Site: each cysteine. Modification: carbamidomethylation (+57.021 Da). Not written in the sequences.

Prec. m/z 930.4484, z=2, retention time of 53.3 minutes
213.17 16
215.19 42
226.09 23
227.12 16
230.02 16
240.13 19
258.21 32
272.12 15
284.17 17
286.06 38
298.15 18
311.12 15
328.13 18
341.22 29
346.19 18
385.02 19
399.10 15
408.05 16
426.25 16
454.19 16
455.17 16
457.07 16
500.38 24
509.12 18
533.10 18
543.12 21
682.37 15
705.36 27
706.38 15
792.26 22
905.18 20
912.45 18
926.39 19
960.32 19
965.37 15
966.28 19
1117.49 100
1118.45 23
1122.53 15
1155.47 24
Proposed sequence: DVLGDAATPDIMQAWEK (99%)
Monoisotopic mass: 1858.8771 Da
Matched intensity: 35%
Bonds covered: 8 of 16
Protein match: Flavohemoprotein (hmp, P49852)
Protein positions: 108-124
Species: Bacillus subtilis
Precursor neutral mass: 1858.882 Da
Order not fixed by the main ion series: D1-V2, A6-T8, P9-D10, M12-Q13, A14-K17
Annotation:
- b2, 215.19
- b3, 328.13
- b4, 385.02
- b5, 500.38
- y4, 533.10
- a6, 543.12
- y6, 792.26
- y7, 905.18
- y9, 1117.49
- y9 iso1, 1118.45

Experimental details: The sample was sourced from Bacillus subtilis subsp. subtilis NCIB 3610 = ATCC 6051 = DSM 10. The sample: strain: NCIB 3610; material: pellicle biofilm cells; time: 28 h. Digested with trypsin. The peptide ions were fragmented by HCD. Fragment m/z values are accurate only to about 0.5.